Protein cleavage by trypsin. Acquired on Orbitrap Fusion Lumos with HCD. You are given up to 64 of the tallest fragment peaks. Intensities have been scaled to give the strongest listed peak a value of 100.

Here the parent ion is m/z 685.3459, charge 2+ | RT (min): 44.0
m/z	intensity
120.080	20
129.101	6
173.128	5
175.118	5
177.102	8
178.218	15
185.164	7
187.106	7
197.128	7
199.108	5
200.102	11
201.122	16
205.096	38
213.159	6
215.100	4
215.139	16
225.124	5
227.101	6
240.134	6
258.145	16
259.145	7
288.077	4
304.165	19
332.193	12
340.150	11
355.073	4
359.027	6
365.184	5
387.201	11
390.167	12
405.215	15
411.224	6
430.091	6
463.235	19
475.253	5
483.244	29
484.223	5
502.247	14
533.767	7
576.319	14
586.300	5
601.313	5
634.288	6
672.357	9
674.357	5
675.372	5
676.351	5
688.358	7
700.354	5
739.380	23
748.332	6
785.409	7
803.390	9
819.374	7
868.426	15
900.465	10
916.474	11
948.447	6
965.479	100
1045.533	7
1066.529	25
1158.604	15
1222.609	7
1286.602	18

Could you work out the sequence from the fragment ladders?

Precursor m/z = 685.3459, charge = 2+, neutral mass = 1368.677 Da.

y ions read from the C-terminal end; the starting point is water plus a proton (19.018):
y(n) 332.193: +313.175 = a gap, not read here
y(n) 463.235: +131.042 = M
y(n) 576.319: +113.084 = L/I
y(n) 739.380: +163.061 = Y
y(n) 868.426: +129.046 = E
y(n) 965.479: +97.053 = P
y(n) 1066.529: +101.050 = T
y(n) 1222.609: +156.080 = a gap consistent with G + V
From the last y ion to the intact peptide (MH+): 147.08 = F

b ions read from the N-terminal end; the starting point is a proton (1.007):
b2 205.096: +204.089 = a gap consistent with F + G
b3 304.165: +99.069 = V
b4 405.215: +101.050 = T

From b 205.096, y 1222.609 and the neutral mass: 57.01 = G

What the steps support is FGVTPEYLM[313.175 Da]; they leave the rest open. I and L are not distinguished.

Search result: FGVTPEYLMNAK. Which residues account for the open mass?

Gap 313.175 -> NAK (313.175)
Total: 1368.675 Da calculated, 1368.677 Da from the precursor.

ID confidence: 99%
Peak annotations:
332.193: y3 +NAK
463.235: y4 +M
576.319: y5 +L
739.380: y6 +Y
868.426: y7 +E
965.479: y8 +P
483.244: y8 2+
1066.529: y9 +T
533.767: y9 2+
1222.609: y11 +GV
205.096: b2 +FG
304.165: b3 +V
405.215: b4 +T
129.101: y1-H2O
201.122: y2-NH3
948.447: y8-NH3
387.201: b4-H2O
177.102: a2
199.108: TP internal
227.101: PE internal
240.134: GVT-H2O internal
258.145: GVT internal
390.167: PEY internal
634.288: PEYLM internal
748.332: PEYLMN internal
120.080: F immonium